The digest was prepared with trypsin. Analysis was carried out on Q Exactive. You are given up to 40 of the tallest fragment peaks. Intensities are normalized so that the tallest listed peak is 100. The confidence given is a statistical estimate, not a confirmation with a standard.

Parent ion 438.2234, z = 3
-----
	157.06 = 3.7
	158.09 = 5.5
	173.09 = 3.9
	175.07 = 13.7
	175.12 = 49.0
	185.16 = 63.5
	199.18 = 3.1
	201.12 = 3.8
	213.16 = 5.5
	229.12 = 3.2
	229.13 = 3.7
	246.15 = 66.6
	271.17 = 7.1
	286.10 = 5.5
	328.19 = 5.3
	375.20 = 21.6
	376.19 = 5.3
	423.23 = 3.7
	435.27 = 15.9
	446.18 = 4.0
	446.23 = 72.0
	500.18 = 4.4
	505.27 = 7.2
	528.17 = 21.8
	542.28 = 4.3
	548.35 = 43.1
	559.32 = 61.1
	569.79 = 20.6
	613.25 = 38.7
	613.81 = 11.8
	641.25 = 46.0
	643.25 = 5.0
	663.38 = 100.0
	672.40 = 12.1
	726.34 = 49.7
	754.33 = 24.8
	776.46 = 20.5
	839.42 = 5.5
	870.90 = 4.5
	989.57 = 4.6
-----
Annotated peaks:
  175.12 y1
  246.15 y2
  375.20 y3
  446.23 y4
  559.32 y5
  672.40 y6
  569.79 y10^2+
  175.07 b2
  528.17 b5
  641.25 b6
  754.33 b7
  158.09 y1-NH3
  229.13 y2-NH3
  157.06 b2-H2O
  726.34 a7
Shortlist: {"SSEMALILAEAR plus a sodium ion in place of a proton (+21.982 Da), site not determined": "high, 90%"}